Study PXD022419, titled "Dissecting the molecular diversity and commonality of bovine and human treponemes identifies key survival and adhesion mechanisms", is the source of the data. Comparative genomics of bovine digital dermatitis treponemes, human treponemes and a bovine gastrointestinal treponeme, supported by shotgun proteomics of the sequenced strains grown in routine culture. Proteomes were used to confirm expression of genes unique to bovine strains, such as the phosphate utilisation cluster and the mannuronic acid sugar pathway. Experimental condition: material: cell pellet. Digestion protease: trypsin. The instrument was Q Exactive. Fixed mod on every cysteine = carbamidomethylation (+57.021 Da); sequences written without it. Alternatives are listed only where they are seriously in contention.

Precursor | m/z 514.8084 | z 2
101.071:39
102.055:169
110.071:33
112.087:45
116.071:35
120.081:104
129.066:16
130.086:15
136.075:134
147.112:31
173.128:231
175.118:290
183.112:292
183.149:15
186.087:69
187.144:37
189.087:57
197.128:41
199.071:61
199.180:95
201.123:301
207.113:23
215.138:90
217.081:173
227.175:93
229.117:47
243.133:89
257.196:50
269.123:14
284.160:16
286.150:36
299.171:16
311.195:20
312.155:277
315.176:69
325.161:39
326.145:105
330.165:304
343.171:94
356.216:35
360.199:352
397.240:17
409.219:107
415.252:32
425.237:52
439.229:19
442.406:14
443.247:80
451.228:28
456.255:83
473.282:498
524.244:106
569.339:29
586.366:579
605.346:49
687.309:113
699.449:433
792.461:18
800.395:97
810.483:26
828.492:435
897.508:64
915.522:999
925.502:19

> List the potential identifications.
ISELLLGQR, probability 0.99

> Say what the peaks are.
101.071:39 imm(Q)
102.055:169 imm(E)
110.071:33 unassigned
112.087:45 imm(R-NH3)
116.071:35 unassigned
120.081:104 unassigned
129.066:16 unassigned
130.086:15 unassigned
136.075:134 unassigned
147.112:31 unassigned
173.128:231 a2
175.118:290 y1
183.112:292 b2-H2O
183.149:15 unassigned
186.087:69 internal GQ
187.144:37 unassigned
189.087:57 internal SE-CO
197.128:41 unassigned
199.071:61 internal SE-H2O
199.180:95 internal LL-CO
201.123:301 b2
207.113:23 unassigned
215.138:90 internal EL-CO
217.081:173 internal SE
227.175:93 internal LL
229.117:47 unassigned
243.133:89 internal EL
257.196:50 unassigned
269.123:14 unassigned
284.160:16 unassigned
286.150:36 y2-NH3
299.171:16 internal LGQ
311.195:20 unassigned
312.155:277 b3-H2O
315.176:69 unassigned
325.161:39 unassigned
326.145:105 unassigned
330.165:304 b3
343.171:94 y3-NH3
356.216:35 internal ELL
360.199:352 y3
397.240:17 unassigned
409.219:107 unassigned
415.252:32 a4
425.237:52 b4-H2O
439.229:19 unassigned
442.406:14 unassigned
443.247:80 b4
451.228:28 unassigned
456.255:83 y4-NH3
473.282:498 y4
524.244:106 unassigned
569.339:29 y5-NH3
586.366:579 y5
605.346:49 unassigned
687.309:113 unassigned
699.449:433 y6
792.461:18 unassigned
800.395:97 unassigned
810.483:26 y7-H2O
828.492:435 y7
897.508:64 y8-H2O
915.522:999 y8
925.502:19 unassigned

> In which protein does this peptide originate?
BON domain-containing protein (HMPREF9195_01443, A0AA87NQD0, Treponema medium), residues 198 to 206.

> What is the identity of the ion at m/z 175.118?
Peak m/z 175.118 -> y1: the last residue (R), charge 1+.

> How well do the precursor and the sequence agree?
With a calculated m/z of 514.8086, the error comes to -0.3 ppm.